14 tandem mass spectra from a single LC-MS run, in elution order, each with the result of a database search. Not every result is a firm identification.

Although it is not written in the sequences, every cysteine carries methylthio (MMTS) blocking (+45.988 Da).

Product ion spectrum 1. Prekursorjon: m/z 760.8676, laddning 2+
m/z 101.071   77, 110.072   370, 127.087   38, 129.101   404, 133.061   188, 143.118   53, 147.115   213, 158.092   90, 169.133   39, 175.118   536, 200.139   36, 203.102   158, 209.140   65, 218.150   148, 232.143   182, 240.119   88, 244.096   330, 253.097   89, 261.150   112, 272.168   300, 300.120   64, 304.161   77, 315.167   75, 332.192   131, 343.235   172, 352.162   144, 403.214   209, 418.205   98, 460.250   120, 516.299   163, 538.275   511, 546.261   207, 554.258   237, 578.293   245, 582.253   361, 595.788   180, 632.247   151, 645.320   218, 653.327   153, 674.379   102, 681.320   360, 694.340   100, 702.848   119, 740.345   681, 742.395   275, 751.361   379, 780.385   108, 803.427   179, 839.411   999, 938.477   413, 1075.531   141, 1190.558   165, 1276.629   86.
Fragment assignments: 129.101 = y1-H2O; 751.361 = prec-H2O^2+; 244.096 = b2; 147.115 = y1; 803.427 = y7; 218.150 = y2; 332.192 = y3; 460.250 = y4; 702.848 = y12^2+; 674.379 = y6; 694.340 = y12-NH3^2+; 1276.629 = y11; 101.071 = Imm-Q; 315.167 = y3-NH3; 200.139 = y2-H2O
Sequences that fit:
1. DQEDTKETIQNAK isolated at M+1, probability 99%
Bonds covered: 8 of 12
Order not shown by the fragments: E3-K6, T8-I9

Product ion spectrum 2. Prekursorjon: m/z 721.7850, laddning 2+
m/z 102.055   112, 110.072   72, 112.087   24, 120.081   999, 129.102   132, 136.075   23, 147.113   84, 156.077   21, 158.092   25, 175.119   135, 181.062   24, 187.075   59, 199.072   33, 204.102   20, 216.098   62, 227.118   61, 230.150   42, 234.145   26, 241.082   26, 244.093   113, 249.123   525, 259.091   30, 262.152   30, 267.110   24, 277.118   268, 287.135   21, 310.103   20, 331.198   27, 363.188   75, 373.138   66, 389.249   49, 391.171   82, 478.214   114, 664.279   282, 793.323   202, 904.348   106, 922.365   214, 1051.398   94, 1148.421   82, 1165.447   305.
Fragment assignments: 120.081 = Imm-F; 249.123 = a2; 1165.447 = y10; 664.279 = y6; 277.118 = b2; 922.365 = y8; 793.323 = y7; 129.102 = y1-H2O; 478.214 = y4; 244.093 = internal-EN; 102.055 = Imm-E; 904.348 = y8-H2O; 1051.398 = y9; 147.113 = y1; 1148.421 = y10-NH3; 363.188 = y3; 373.138 = internal-ENE; 216.098 = internal-EN-CO; 230.150 = y2-H2O; 259.091 = internal-EE; 241.082 = internal-EE-H2O
Sequences that fit:
1. FENEEEGEDDTK isolated at M+1, probability 99%
Bonds covered: 8 of 11
Order not shown by the fragments: F1-E2, G7-E8, D10-T11

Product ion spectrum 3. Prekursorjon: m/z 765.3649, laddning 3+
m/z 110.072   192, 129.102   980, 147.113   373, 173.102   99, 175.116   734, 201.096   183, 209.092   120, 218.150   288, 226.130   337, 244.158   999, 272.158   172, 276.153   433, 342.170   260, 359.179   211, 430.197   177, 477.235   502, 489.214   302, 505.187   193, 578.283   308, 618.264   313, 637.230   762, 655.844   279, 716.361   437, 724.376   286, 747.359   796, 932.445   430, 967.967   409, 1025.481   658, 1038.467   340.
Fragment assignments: 129.102 = y1-H2O; 747.359 = b14^2+; 1025.481 = y19^2+; 932.445 = y17^2+; 967.967 = y18^2+; 147.113 = y1; 1038.467 = b19^2+; 218.150 = y2; 724.376 = y13^2+; 655.844 = y12^2+; 110.072 = Imm-H; 430.197 = b4
Sequences that fit:
1. DKDASEEAHGPSLRPQNQDAK isolated at M+1, probability 90%
Bonds covered: 8 of 20
Order not shown by the fragments: D1-K2, S5-A8, G10-R14, P15-D19

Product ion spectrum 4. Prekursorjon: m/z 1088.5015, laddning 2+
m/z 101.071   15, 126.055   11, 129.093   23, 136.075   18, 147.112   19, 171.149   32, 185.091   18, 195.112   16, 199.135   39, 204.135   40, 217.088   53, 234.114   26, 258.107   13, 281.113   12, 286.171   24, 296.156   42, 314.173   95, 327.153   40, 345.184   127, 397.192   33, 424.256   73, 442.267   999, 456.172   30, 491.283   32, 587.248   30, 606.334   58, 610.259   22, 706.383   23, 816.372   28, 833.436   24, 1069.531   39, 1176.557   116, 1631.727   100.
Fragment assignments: 1176.557 = y11; 1631.727 = y15; 204.135 = y2; 491.283 = y5; 171.149 = a2; 816.372 = y15^2+; 833.436 = y8; 147.112 = y1; 101.071 = Imm-Q
Sequences that fit:
1. VVSEQPDNEPMDQDVSTVGK isolated at M+2, probability 90%
Bonds covered: 6 of 19
Order not shown by the fragments: V1-Q5, P6-E9, P10-D12, Q13-V15, S16-V18

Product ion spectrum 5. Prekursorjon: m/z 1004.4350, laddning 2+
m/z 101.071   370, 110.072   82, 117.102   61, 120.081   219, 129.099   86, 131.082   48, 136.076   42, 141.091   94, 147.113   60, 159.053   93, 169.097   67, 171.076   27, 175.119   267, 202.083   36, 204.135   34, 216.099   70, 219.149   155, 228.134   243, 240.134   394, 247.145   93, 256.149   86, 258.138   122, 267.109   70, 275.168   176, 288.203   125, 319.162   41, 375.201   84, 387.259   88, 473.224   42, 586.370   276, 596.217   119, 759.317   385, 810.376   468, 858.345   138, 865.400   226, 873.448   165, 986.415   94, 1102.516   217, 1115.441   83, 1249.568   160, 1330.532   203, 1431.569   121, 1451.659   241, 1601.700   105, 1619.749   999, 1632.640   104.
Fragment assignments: 101.071 = Imm-Q; 120.081 = Imm-F; 1330.532 = y11; 219.149 = a2; 858.345 = y7; 1431.569 = y12; 596.217 = y5; 1632.640 = y14; 986.415 = y8; 247.145 = b2; 375.201 = b3; 1115.441 = y9; 147.113 = y1; 136.076 = Imm-Y
Sequences that fit:
1. VFQSNTSQEQVYNDCAK isolated at M+1, probability 99%
Bonds covered: 9 of 16
Order not shown by the fragments: V1-F2, S4-N5, S7-Q8, V11-Y12, N13-A16

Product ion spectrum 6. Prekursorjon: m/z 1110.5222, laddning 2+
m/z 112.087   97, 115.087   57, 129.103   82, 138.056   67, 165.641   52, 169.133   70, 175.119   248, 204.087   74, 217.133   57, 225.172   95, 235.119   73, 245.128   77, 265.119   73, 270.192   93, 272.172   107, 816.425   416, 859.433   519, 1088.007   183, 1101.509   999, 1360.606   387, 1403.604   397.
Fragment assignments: 1101.509 = prec-NH3^2+; 859.433 = b7; 816.425 = y8; 1403.604 = b11; 1360.606 = y12; 175.119 = y1; 112.087 = Imm-R-NH3; 270.192 = b2; 245.128 = y2-NH3
Sequences that fit:
1. RIPFTEDNWEDETGAPVSR isolated at M+1, probability 60%
2. none of these, probability 40%

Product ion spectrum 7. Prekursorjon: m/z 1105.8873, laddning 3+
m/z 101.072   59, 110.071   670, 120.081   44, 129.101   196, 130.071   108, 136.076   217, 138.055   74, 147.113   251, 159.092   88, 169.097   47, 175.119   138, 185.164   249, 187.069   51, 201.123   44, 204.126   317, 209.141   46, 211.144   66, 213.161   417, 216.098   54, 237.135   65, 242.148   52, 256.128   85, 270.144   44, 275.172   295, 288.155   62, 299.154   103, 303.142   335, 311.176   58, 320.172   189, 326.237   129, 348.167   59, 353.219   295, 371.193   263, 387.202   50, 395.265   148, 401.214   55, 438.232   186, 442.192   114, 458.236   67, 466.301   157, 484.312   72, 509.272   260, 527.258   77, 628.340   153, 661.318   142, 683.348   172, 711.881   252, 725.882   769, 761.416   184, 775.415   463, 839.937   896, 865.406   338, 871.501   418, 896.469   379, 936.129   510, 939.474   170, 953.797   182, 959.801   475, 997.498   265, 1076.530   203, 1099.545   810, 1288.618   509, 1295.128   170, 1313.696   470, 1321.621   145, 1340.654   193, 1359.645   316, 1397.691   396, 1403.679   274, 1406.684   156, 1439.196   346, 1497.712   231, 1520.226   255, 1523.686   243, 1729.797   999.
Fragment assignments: 839.937 = b13^2+; 1099.545 = prec-H2O^3+; 725.882 = b11^2+; 110.071 = Imm-H; 1313.696 = b10; 775.415 = b12^2+; 871.501 = b7; 896.469 = b14^2+; 1439.196 = b25^2+; 303.142 = b2-NH3; 275.172 = y3; 1403.679 = b24^2+; 997.498 = b16^2+; 509.272 = y5; 147.113 = y1; 1523.686 = y15; 136.076 = Imm-Y; 1076.530 = y10; 129.101 = y1-H2O; 320.172 = b2; 438.232 = y4; 939.474 = y9; 1321.621 = y13; 661.318 = y13^2+; 159.092 = Imm-W; 211.144 = internal-PL; 237.135 = internal-HV; 101.072 = Imm-Q; 187.069 = internal-DA; 209.141 = internal-HV-CO; 201.123 = internal-LS
Sequences that fit:
1. YRPLILDQWQHVELSDGTSHTITDAYAGK isolated at M+1, probability 99%
Bonds covered: 14 of 28
Order not shown by the fragments: Y1-R2, P3-D7, Q8-Q10, S15-D16, G17-S19, T21-D24, A27-G28

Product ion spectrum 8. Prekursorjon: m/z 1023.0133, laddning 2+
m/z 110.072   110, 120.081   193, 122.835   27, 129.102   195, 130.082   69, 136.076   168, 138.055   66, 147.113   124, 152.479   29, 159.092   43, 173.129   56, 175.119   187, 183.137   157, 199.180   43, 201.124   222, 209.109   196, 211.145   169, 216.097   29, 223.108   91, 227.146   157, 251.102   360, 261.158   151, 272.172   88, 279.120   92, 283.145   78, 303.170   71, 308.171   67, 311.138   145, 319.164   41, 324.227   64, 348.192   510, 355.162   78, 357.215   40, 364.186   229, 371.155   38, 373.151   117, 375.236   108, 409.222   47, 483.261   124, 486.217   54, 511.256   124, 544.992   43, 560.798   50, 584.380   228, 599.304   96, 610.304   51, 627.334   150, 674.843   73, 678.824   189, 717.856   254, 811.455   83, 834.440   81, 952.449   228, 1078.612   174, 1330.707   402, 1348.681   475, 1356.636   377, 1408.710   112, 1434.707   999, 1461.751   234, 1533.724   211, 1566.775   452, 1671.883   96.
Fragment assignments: 1434.707 = y12; 348.192 = b3; 717.856 = y12^2+; 952.449 = y8; 201.124 = b2; 120.081 = Imm-F; 175.119 = y1; 136.076 = Imm-Y; 483.261 = a4; 511.256 = b4; 375.236 = y3; 355.162 = internal-PEQ; 173.129 = a2
Sequences that fit:
1. SIFYVPEQKPSMFDISR isolated at M+1, probability 80%
2. none of these, probability 20%

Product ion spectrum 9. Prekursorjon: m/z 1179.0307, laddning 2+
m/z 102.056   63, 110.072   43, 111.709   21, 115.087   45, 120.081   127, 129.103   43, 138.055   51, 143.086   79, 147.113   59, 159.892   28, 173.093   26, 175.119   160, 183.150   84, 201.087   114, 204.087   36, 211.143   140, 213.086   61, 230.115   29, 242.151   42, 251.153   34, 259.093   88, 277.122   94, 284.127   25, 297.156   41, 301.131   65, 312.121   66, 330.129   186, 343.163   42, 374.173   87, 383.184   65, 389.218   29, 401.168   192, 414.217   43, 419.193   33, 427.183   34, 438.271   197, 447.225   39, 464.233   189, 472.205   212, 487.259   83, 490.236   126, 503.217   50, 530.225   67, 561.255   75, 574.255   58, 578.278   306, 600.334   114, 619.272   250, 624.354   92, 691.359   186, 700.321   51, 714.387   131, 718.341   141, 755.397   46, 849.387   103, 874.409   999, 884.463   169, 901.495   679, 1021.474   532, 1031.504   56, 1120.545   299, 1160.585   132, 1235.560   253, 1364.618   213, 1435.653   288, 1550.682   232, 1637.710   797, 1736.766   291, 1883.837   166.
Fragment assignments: 874.409 = y7; 1637.710 = y14; 1021.474 = y8; 1120.545 = y9; 1736.766 = b17; 1435.653 = y12; 619.272 = b6; 1550.682 = y13; 1364.618 = y11; 472.205 = b5; 401.168 = b4; 330.129 = internal-AEE; 1883.837 = y16; 175.119 = y1; 718.341 = b7; 120.081 = Imm-F; 490.236 = y3; 201.087 = internal-AE; 259.093 = internal-EE; 312.121 = internal-AEE-H2O; 102.056 = Imm-E; 115.087 = a2; 447.225 = internal-EAFV; 173.093 = internal-AE-CO
Sequences that fit:
1. AAEEAFVSDAEDVFPGTEWER isolated at M+2, probability 99%
Bonds covered: 13 of 20
Order not shown by the fragments: A1-E4, E11-D12, P15-T17, W19-E20

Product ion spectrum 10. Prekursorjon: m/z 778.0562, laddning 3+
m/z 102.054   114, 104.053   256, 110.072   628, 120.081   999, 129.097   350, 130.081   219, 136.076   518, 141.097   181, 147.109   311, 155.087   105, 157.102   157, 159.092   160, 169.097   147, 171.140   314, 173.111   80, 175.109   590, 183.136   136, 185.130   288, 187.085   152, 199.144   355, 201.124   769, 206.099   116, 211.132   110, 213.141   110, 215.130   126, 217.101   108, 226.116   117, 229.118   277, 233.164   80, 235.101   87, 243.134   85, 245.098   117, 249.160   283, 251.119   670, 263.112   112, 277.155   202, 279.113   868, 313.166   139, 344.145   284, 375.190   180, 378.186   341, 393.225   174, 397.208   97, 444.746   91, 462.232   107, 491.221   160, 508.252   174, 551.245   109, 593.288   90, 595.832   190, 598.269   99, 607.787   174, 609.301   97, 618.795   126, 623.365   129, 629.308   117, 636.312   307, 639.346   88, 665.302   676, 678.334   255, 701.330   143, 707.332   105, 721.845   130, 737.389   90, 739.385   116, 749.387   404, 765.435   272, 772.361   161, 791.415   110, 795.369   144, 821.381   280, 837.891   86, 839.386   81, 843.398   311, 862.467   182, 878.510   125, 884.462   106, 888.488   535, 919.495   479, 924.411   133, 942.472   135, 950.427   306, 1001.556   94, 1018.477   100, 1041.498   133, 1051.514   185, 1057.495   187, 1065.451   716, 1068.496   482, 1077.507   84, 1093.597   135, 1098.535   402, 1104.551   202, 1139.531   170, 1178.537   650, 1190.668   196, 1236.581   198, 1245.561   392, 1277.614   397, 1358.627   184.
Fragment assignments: 120.081 = Imm-F; 201.124 = a2; 665.302 = b11^2+; 110.072 = Imm-H; 888.488 = y8; 344.145 = b3; 229.118 = b2; 104.053 = Imm-M; 1051.514 = y18^2+; 607.787 = b10^2+; 721.845 = b12^2+; 102.054 = Imm-E; 397.208 = internal-PLGE; 444.746 = y8^2+; 1077.507 = b9
Sequences that fit:
1. DIDFLKESEHDLPLGEIMTK isolated at M+2, probability 65%
2. none of these, probability 35%

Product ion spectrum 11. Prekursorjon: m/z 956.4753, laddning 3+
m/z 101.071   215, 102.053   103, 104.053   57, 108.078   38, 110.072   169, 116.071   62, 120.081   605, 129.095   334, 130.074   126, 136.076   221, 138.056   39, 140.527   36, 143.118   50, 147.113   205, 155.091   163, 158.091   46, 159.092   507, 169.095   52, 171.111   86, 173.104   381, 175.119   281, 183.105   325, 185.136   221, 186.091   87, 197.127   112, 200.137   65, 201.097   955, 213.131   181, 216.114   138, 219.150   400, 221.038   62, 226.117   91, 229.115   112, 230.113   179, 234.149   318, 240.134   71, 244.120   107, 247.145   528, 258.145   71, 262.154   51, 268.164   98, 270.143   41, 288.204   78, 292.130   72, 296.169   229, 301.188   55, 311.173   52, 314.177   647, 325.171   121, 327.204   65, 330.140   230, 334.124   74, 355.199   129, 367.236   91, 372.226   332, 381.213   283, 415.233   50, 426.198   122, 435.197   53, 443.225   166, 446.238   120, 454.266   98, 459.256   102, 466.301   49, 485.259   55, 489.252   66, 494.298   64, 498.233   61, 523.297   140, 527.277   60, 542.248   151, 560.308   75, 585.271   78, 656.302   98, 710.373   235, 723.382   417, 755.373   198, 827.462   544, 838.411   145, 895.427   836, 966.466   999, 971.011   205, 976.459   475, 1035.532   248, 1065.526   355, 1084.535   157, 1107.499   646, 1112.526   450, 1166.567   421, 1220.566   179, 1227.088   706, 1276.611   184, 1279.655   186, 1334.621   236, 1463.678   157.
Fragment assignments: 1227.088 = y21^2+; 314.177 = b3; 120.081 = Imm-F; 1112.526 = y19^2+; 234.149 = y2; 381.213 = y3; 1035.532 = y9; 710.373 = y6; 101.071 = Imm-Q; 147.113 = y1; 1276.611 = y22^2+; 1220.566 = b11; 542.248 = internal-PLDTD; 494.298 = y4; 498.233 = internal-DRPE; 104.053 = Imm-M
Sequences that fit:
1. EALVTQGENFMDRPEIPLDTDIFSK isolated at M+2, probability 90%
Bonds covered: 10 of 24
Order not shown by the fragments: E1-L3, T5-Q6, G7-M11, D12-I16, P17-D19, T20-D21

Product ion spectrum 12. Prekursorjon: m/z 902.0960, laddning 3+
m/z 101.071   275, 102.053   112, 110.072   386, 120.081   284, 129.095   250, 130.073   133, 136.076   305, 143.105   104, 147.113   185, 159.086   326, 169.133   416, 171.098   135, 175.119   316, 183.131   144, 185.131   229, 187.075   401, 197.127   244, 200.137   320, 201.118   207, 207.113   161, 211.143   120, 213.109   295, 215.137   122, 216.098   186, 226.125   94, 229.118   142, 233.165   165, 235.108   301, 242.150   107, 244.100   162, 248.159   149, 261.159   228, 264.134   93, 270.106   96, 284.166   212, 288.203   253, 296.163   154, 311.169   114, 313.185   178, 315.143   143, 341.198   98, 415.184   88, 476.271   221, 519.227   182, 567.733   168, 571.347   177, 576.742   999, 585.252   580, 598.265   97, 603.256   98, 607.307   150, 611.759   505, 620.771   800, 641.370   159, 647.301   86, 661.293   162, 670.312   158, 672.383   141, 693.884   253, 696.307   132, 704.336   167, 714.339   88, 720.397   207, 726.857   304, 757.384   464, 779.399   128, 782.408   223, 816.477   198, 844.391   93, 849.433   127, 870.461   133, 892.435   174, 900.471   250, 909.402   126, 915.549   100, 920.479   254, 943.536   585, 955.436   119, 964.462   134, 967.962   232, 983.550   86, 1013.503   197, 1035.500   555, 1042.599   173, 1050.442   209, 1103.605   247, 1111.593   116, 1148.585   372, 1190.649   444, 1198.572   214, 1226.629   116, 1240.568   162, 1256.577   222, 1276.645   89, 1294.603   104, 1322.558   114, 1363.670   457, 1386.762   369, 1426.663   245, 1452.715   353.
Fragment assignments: 576.742 = b10-NH3^2+; 620.771 = b11^2+; 585.252 = b10^2+; 1035.500 = y9; 611.759 = b11-H2O^2+; 1363.670 = y12; 110.072 = Imm-H; 1148.585 = y10; 136.076 = Imm-Y; 101.071 = a1; 920.479 = y8; 476.271 = y4; 720.397 = y6; 147.113 = y1; 519.227 = b9-NH3^2+; 661.293 = b12-H2O^2+; 670.312 = b12^2+; 607.307 = y5; 248.159 = y2; 849.433 = y7; 1322.558 = b12-NH3; 264.134 = a2; 1276.645 = y11
Sequences that fit:
1. QYSHHSSVQDAVSQLDAELMDITK isolated at M+2, probability 99%
Bonds covered: 13 of 23
Order not shown by the fragments: Q1-D10, D21-I22

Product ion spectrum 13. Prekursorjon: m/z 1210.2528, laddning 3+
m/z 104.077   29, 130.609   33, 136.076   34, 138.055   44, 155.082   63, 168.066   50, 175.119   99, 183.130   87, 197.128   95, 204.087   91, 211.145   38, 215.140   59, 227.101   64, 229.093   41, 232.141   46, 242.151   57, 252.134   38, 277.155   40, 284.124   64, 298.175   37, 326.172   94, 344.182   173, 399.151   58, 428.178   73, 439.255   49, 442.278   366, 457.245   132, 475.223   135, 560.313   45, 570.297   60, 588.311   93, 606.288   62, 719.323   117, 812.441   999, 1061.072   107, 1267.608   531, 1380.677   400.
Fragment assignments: 812.441 = y7; 1267.608 = y12; 442.278 = y4; 344.182 = b3; 475.223 = internal-TELM; 175.119 = y1; 197.128 = b2-H2O; 326.172 = b3-H2O; 588.311 = b5; 428.178 = internal-PSDQ; 284.124 = internal-GPE; 227.101 = internal-PE; 155.082 = internal-GP; 570.297 = b5-H2O; 215.140 = b2; 399.151 = internal-PEGD; 242.151 = internal-LQ; 439.255 = b4-H2O; 560.313 = a5; 229.093 = internal-NN; 136.076 = Imm-Y
Sequences that fit:
1. ITELMMPSDQYELQLQNNVLGPEGDPSWPVAR isolated at M+1, probability 75%
2. ITELMMPSDQYELQLQN(deam)NVLGPEGDPSWPVAR, probability 5%
3. none of these, probability 20%
A deamidated peptide is hard to tell from a heavier isotope of the unmodified one.

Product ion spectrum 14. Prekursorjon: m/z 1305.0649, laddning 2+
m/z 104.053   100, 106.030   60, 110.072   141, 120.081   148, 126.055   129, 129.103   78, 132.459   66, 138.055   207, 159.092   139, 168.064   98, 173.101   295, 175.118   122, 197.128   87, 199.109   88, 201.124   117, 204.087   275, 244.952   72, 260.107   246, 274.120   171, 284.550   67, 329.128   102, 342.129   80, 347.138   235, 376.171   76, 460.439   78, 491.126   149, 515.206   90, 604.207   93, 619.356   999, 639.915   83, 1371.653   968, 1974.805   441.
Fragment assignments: 619.356 = y5; 1371.653 = y11; 260.107 = b2; 347.138 = b3; 274.120 = internal-SW; 491.126 = internal-PDEC; 120.081 = Imm-F; 159.092 = Imm-W; 175.118 = y1; 201.124 = internal-SI; 329.128 = b3-H2O; 104.053 = Imm-M; 604.207 = internal-PDECI; 515.206 = b4-H2O; 199.109 = internal-TP; 342.129 = internal-PDE
Sequences that fit:
1. MQSWTPDECIPEFYTDPSIFR isolated at M+1, probability 90%
Bonds covered: 5 of 20
Order not shown by the fragments: M1-Q2, W4-I10, P11-D16, P17-F20

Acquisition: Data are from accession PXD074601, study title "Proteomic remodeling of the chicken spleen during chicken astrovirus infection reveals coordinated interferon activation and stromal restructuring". Source organism: Gallus gallus. Conditions of this sample: strain: specific-pathogen-free White Leghorn; material: spleen; time: 4 days post-infection. Proteins were digested with trypsin. Measured on Q Exactive.